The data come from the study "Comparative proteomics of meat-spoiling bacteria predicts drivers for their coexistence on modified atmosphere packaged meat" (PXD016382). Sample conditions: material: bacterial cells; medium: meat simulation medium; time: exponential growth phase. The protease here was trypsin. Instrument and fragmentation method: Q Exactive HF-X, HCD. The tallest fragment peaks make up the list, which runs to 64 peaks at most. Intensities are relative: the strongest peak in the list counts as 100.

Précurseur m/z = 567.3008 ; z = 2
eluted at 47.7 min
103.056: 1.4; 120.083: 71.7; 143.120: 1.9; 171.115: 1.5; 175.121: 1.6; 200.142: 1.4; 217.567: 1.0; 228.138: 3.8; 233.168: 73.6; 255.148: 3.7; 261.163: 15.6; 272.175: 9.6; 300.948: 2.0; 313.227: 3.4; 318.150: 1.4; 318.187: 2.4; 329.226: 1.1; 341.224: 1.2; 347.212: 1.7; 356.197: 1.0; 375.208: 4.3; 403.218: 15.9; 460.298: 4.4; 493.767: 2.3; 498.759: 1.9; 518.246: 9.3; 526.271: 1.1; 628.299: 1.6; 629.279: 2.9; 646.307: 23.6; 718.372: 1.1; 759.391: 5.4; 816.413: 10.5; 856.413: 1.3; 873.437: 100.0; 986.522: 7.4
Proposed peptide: FLGGIQDMPR - 99%
Formula: C50H80N14O14S; Intensity explained: 95%; Cleavages seen: 9 of 9; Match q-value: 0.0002; Taxon: Carnobacterium divergens; Measured neutral mass: 1132.587 Da; Residues whose order the peaks leave open: none
Fragment matches: 120.083: imm. F, 143.120: int LG-CO, 171.115: int LG, 175.121: y1, 228.138: int LGG, 233.168: a2, 255.148: y2-NH3, 261.163: b2, 272.175: y2, 318.187: b3, 341.224: int LGGI, 347.212: a4, 356.197: int GGIQ, 375.208: b4, 403.218: y3, 493.767: y9++, 518.246: y4, 628.299: y5-H2O, 629.279: y5-NH3, 646.307: y5, 759.391: y6, 816.413: y7, 856.413: y8-NH3, 873.437: y8, 986.522: y9